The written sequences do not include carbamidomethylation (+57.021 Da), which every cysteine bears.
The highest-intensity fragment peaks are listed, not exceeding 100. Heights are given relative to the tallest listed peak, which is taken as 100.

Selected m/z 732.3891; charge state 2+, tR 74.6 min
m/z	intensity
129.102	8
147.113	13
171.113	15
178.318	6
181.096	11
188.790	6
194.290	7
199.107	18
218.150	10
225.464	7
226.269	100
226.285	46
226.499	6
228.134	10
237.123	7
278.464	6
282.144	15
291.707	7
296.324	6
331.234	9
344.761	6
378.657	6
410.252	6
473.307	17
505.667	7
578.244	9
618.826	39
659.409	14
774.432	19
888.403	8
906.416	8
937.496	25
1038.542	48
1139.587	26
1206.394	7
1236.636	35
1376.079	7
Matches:
1. AGVPTTYDSVAALAK - 99%
Chemical formula: C65H106N16O22 | Precursor mass error: -2.1 ppm | Matched intensity: 54% | Bond coverage: 10 of 14 | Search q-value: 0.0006 | Precursor neutral mass: 1462.764 Da | Stretches of unproven order: A1-V3, S9-V10
Ions assigned: 129.102 -> y1-H2O | 147.113 -> y1 | 171.113 -> internal-VA | 181.096 -> internal-PT-H2O | 199.107 -> internal-PT | 218.150 -> y2 | 228.134 -> b3 | 331.234 -> y3 | 473.307 -> y5 | 578.244 -> internal-PTTYD | 618.826 -> y12++ | 659.409 -> y7 | 774.432 -> y8 | 937.496 -> y9 | 1038.542 -> y10 | 1139.587 -> y11 | 1236.636 -> y12

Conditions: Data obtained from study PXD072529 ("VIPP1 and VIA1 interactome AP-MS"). Species in the dataset: Synechocystis sp. PCC 6803 and Chlamydomonas reinhardtii. Experimental condition: extract: co-immunoprecipitation eluate, in-gel trypsin digest. Digestion: trypsin. Ion dissociation was performed by HCD.